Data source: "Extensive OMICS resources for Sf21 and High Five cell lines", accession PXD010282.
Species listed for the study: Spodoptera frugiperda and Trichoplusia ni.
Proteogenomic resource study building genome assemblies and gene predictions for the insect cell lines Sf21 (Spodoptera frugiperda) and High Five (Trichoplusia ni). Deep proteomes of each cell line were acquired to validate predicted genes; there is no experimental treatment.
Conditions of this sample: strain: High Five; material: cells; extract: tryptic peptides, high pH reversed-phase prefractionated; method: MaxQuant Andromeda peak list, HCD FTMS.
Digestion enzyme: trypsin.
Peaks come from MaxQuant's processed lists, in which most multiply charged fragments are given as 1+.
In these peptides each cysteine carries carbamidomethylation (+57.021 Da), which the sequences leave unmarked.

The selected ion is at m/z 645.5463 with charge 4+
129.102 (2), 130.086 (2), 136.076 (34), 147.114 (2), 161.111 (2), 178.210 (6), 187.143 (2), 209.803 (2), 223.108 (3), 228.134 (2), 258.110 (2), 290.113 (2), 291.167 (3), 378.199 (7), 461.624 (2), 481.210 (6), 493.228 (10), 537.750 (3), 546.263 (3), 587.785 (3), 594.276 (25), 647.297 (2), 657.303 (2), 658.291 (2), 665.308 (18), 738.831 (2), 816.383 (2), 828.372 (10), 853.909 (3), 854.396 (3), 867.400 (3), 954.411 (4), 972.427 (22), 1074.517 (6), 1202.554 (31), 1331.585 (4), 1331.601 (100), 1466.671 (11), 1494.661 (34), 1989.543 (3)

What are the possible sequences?
INNHEHTDLQEYIGSYATDSSGK
Probability: 0.99

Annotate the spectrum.
129.102,y1-H2O
130.086,y1-NH3
136.076,Y immonium
147.114,y1
228.134,b2
258.110,int. QE
291.167,y3
378.199,y4
481.210,b8 2+
493.228,y5
537.750,b9 2+
594.276,y6
647.297,y7-H2O
657.303,b11-H2O 2+
665.308,y7
738.831,b12-H2O 2+
828.372,y8
867.400,y16 2+
954.411,y10-H2O
972.427,y10
1202.554,b10
1331.601,b11
1466.671,a12
1494.661,b12